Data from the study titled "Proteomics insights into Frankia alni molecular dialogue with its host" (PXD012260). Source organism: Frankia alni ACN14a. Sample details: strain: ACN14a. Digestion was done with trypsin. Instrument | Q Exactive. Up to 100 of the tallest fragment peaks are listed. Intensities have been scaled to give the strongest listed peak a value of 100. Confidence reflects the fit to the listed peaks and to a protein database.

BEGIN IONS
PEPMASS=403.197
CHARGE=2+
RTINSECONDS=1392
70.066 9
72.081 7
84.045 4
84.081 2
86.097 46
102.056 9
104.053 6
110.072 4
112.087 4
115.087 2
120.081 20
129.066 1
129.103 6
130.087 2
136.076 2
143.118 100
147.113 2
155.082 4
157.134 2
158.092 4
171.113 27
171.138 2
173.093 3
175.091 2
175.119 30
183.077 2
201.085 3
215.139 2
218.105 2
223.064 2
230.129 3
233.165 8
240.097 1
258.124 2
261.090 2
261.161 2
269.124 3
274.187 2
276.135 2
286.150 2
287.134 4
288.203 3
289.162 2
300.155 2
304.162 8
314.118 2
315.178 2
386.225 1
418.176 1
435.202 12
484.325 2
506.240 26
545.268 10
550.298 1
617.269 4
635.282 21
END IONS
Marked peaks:
175.119 → y1
304.162 → y2
435.202 → y3
506.240 → y4
635.282 → y5
171.113 → b2
300.155 → b3
158.092 → y1-NH3
286.150 → y2-H2O
287.134 → y2-NH3
418.176 → y3-NH3
617.269 → y5-H2O
143.118 → a2
261.090 → ME internal
84.045 → immonium E-H2O
86.097 → immonium L/I
102.056 → immonium E
104.053 → immonium M
112.087 → immonium R-NH3
Peptide call: GLEAMER [very high, 99%]
PTMs: none; Molecular formula: C32H56N10O12S; Calculated monoisotopic mass: 804.3800 Da; Share of listed intensity explained: 71%; Backbone bonds with an ion: 5 of 6; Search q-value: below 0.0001; Protein match: 2-isopropylmalate synthase (leuA, Q0RDJ1); Protein positions: 361-367; Observed mass: 804.379 Da